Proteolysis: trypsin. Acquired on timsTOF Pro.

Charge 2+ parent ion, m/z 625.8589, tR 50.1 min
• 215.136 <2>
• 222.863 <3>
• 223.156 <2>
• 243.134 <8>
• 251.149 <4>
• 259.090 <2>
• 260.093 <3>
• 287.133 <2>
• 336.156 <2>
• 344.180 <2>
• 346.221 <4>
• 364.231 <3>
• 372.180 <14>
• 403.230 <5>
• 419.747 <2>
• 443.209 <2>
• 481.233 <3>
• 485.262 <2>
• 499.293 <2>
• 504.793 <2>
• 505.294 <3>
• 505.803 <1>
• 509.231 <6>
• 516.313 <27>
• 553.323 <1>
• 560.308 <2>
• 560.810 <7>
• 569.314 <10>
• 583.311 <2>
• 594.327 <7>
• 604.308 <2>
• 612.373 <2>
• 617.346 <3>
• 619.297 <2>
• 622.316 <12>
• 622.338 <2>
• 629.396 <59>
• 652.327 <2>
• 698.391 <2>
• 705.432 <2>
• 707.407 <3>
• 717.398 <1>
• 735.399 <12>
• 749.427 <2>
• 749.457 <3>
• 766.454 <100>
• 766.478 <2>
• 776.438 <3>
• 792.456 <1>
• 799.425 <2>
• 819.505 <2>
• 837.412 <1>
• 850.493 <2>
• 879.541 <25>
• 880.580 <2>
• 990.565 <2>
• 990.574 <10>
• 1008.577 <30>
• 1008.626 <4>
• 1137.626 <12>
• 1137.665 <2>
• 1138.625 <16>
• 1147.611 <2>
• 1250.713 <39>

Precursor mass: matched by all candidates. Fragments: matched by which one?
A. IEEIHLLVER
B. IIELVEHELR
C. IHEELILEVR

A, peptide IEEIHLLVER. Series b and y, matched ions: 14 for A, 2 for B and 9 for C.

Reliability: firm, 99%
Labelled peaks: a2 (215.136); internal IH-CO (223.156); b2 (243.134); internal IH (251.149); internal EE (259.090); y2-NH3 (287.133); a3 (344.180); internal IHL (364.231); b3 (372.180); y3 (403.230); b4 (485.262); y4-NH3 (499.293); y8^2 (504.793); y8^2 iso1 (505.294); internal EEIH (509.231); y4 (516.313); y9-H2O^2 (560.308); y9-NH3^2 (560.810); y9^2 (569.314); a5 (594.327); b5-H2O (604.308); y5-NH3 (612.373); parent-NH3^2 (617.346); b5 (622.316); y5 (629.396); a6 (707.407); b6-H2O (717.398); b6 (735.399); y6-NH3 (749.427); y6 (766.454); y7 (879.541); y8-H2O (990.574); y8 (1008.577); y9 (1137.626); y9 iso1 (1138.625); parent (1250.713)